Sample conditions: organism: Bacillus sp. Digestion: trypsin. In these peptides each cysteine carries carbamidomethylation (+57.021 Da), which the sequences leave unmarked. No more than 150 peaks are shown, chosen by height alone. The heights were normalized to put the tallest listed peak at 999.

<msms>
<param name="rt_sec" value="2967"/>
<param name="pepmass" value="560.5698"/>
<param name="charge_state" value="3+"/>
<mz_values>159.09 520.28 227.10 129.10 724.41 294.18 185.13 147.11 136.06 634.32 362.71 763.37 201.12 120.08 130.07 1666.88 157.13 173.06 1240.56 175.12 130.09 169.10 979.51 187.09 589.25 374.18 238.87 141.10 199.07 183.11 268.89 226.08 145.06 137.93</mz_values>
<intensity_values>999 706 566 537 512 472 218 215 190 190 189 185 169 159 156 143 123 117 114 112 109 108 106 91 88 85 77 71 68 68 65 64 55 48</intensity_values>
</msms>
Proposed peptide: DGGNNDTGWENPEFK
Match probability: 0.90
PTMs: none | Chemical formula: C71H98N20O28 | Calculated monoisotopic mass: 1678.6859 Da | Mass error: +1.0 ppm | Share of listed intensity explained: 60% | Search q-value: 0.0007 | Residues whose order the peaks leave open: D1-G2, G3-W9, P12-E13
Peak labels:
147.11: y1
294.18: y2
520.28: y4
634.32: y5
763.37: y6
173.06: b2
129.10: y1-H2O
130.09: y1-NH3
145.06: a2
227.10: int. PE
120.08: immonium F
159.09: immonium W